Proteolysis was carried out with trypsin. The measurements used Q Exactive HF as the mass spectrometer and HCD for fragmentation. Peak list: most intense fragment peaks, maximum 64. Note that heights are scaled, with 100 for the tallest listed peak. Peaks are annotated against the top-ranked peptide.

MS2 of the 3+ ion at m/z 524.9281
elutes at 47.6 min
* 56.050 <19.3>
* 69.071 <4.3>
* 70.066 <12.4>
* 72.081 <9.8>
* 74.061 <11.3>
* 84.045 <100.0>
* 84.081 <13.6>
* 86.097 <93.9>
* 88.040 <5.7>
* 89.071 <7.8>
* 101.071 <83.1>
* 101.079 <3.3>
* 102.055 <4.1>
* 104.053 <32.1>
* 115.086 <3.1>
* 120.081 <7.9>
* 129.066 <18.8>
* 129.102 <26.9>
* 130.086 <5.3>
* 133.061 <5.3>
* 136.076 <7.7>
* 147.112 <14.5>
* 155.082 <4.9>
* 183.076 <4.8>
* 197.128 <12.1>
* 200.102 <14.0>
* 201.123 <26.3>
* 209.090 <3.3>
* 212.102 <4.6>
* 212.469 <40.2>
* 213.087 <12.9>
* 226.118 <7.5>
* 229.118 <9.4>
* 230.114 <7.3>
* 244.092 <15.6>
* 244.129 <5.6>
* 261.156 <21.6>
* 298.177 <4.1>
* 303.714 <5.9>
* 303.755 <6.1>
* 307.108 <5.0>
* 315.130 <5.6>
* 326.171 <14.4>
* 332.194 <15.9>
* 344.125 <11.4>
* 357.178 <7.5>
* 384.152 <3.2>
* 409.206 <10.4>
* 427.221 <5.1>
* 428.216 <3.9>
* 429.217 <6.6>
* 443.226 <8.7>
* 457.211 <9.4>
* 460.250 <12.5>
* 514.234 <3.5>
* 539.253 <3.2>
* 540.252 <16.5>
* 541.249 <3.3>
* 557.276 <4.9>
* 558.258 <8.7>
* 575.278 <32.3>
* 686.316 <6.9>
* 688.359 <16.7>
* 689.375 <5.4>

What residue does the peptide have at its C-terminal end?
K, lysine.

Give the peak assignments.
70.066 [imm(P)]; 74.061 [y1++]; 84.045 [imm(Q-NH3)]; 84.081 [imm(K-NH3)]; 86.097 [imm(L/I)]; 88.040 [imm(D)]; 101.071 [imm(Q)]; 104.053 [imm(M)]; 129.102 [y1-H2O]; 130.086 [y1-NH3]; 147.112 [y1]; 244.129 [y2-NH3]; 261.156 [y2]; 315.130 [int DQA]; 326.171 [int PDL]; 332.194 [y3]; 344.125 [b3]; 357.178 [int QID]; 427.221 [int PDLT]; 428.216 [int AQID]; 429.217 [a4]; 443.226 [y4-NH3]; 457.211 [b4]; 460.250 [y4]; 540.252 [b5-H2O]; 558.258 [b5]; 575.278 [y5]; 686.316 [b6]; 688.359 [y6]

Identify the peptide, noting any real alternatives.
MPDLTQAQIDQANK
Conf.: almost certain, 99%
Runners-up: n/a

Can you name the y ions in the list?
y1, y2, y3, y4, y5 and y6.

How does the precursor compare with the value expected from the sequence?
Theory gives m/z 524.9277; the error is then +0.7 ppm.

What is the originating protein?
Exopolysaccharide export protein/domain GumC/Wzc1 (GumC) (R53137_KAKDMLNK_00104, A0ABN9YNG7), residues 2475 to 2488.